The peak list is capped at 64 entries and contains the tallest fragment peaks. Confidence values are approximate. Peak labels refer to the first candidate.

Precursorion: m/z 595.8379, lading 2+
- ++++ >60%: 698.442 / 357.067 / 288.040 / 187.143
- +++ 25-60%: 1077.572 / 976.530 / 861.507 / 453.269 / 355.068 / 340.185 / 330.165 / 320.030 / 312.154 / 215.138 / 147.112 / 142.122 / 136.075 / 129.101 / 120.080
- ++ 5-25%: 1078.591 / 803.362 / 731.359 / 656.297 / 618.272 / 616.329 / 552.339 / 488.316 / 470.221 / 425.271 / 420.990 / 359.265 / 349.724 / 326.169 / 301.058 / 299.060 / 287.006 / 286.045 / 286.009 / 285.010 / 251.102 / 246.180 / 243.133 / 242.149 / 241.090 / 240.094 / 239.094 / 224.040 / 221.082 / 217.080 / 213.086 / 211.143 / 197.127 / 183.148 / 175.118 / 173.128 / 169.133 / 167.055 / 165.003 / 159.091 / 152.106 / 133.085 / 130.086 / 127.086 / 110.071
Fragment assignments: 129.10: y1-H2O, 130.09: y1-NH3, 136.08: imm. Y, 147.11: y1, 183.15: PI-CO internal, 187.14: a2, 197.13: b2-H2O, 211.14: PI internal, 215.14: b2, 217.08: TD internal, 243.13: IE internal, 246.18: y2, 312.15: b3-H2O, 330.17: b3, 340.19: PIE internal, 349.72: y6++, 359.27: y3, 453.27: PIEL internal, 552.34: PIELV internal, 698.44: y6, 861.51: y7, 976.53: y8, 1077.57: y9
Assignment: ITDYPIELVK, 0.99
Molecular formula: C56H91N11O17 | Monoisotopic mass: 1189.6594 Da | Precursor mass error: +1.5 ppm | Matched intensity: 53% | Observed mass: 1189.661 Da | Stretches of unproven order: P5-E7

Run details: Digested with trypsin. Measured on Q Exactive HF-X.